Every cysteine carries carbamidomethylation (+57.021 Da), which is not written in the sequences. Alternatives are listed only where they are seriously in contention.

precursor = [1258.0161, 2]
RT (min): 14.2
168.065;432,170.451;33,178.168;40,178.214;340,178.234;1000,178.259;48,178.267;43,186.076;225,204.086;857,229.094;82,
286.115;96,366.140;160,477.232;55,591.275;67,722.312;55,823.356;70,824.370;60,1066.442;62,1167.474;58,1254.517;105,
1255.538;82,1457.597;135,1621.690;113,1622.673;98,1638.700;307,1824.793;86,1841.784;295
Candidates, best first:
1. NNGVSTNETMNSENK plus an N-glycan near 876 Da; its composition is open	good
What each peak is:
ox HexNAc-2H2O: 168.065
ox HexNAc-H2O: 186.076
ox HexNAc: 204.086
b2: 229.094
b3: 286.115
ox HexHexNAc: 366.140
y4: 477.232
y5: 591.275
y6: 722.312
y7: 823.356
y9: 1066.442
y10: 1167.474
y11: 1254.517
Y0: 1638.700
Y1: 1841.784

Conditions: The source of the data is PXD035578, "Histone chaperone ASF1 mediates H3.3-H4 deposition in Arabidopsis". The sample was sourced from Arabidopsis thaliana. Sample conditions: strain: Col-0; method: IP-MS, 140 min gradient, Orbitrap. Enzyme: trypsin. For these spectra the fragmentation method was HCD.